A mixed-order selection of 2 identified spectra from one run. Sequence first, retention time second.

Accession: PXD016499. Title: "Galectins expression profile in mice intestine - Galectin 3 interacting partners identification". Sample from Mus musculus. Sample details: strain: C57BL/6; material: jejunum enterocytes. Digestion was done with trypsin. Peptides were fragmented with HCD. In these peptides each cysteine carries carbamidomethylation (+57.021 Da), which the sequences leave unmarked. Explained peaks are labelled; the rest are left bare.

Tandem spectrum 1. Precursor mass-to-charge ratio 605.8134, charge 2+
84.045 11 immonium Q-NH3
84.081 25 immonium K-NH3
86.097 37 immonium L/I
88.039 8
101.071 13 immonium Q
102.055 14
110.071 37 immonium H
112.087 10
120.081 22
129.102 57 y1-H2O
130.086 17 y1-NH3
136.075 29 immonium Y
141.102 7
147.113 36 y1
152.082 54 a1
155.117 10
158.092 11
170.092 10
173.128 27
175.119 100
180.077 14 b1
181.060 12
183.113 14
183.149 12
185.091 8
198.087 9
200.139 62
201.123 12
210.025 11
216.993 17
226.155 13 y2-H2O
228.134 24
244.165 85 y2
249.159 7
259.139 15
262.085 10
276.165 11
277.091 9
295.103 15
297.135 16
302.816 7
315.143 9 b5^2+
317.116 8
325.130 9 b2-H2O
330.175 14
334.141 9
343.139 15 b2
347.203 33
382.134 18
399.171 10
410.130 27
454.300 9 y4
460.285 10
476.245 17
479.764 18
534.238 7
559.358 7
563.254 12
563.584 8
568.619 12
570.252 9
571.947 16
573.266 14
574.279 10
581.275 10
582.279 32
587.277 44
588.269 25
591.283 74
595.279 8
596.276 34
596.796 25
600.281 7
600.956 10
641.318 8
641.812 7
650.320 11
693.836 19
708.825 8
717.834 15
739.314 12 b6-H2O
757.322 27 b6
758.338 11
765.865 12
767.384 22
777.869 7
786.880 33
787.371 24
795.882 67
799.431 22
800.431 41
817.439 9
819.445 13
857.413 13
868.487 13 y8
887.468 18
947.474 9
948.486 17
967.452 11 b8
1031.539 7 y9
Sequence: [Acetyl]-HYQTGQPLPK (probable, 85%)
Eluted at 36.1 min

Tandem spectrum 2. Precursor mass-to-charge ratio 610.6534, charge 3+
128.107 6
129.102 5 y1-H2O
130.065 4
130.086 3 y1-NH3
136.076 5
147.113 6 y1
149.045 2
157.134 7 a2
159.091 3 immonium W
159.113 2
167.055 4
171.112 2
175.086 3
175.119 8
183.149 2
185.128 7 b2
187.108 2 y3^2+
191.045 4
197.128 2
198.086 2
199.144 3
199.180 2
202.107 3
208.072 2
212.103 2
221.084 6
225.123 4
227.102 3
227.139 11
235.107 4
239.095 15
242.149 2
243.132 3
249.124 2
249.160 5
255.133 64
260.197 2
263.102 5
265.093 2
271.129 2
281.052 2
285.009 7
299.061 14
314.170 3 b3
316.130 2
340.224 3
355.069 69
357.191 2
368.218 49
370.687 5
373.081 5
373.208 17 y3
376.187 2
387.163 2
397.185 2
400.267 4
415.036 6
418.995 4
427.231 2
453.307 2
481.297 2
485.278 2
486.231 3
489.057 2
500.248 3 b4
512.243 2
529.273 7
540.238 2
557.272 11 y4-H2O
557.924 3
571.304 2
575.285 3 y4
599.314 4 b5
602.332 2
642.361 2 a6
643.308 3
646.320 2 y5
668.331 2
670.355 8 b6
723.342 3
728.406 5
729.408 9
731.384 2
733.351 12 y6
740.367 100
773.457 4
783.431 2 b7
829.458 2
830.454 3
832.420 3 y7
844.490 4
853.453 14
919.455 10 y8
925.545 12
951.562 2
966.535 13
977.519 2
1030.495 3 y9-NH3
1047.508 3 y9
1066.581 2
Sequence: LAEWVAIQSVSAW[Oxidation]PEK (probable, 90%)
Eluted at 85.7 min